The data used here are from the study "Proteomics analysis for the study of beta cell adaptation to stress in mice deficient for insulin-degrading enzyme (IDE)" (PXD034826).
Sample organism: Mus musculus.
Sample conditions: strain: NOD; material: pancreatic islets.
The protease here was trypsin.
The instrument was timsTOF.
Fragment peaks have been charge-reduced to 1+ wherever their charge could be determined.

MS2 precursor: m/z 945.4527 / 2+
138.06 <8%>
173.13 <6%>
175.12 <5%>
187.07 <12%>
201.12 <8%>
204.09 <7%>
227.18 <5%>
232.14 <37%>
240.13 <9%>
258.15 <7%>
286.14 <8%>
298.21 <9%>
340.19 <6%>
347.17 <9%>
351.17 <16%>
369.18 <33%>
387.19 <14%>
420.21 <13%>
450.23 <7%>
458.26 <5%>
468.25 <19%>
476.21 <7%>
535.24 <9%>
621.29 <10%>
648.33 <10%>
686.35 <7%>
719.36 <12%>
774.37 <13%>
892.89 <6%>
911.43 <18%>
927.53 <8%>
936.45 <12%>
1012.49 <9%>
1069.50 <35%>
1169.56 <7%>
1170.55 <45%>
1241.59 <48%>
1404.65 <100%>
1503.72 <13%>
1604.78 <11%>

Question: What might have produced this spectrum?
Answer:
* EGVTVYATGTHAQVEDGR (confidence 0.99)

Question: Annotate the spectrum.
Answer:
| m/z | ion |
|---|---|
| 175.12 | y1 +R |
| 232.14 | y2 +G |
| 347.17 | y3 +D |
| 476.21 | y4 +E |
| 774.37 | y7 +AQV |
| 911.43 | y8 +H |
| 1012.49 | y9 +T |
| 1069.50 | y10 +G |
| 1170.55 | y11 +T |
| 1241.59 | y12 +A |
| 621.29 | y12 2+ |
| 1404.65 | y13 +Y |
| 1503.72 | y14 +V |
| 187.07 | b2 +EG |
| 286.14 | b3 +V |
| 387.19 | b4 +T |
| 369.18 | b4-H2O |
| 468.25 | b5-H2O |
| 1169.56 | b12-H2O |
| 258.15 | a3 |
| 936.45 | parent-H2O 2+ |
| 173.13 | internal VT-CO |
| 201.12 | internal VT |

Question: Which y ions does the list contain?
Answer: y1, y2, y3, y4, y7, y8, y9, y10, y11, y12, y13 and y14.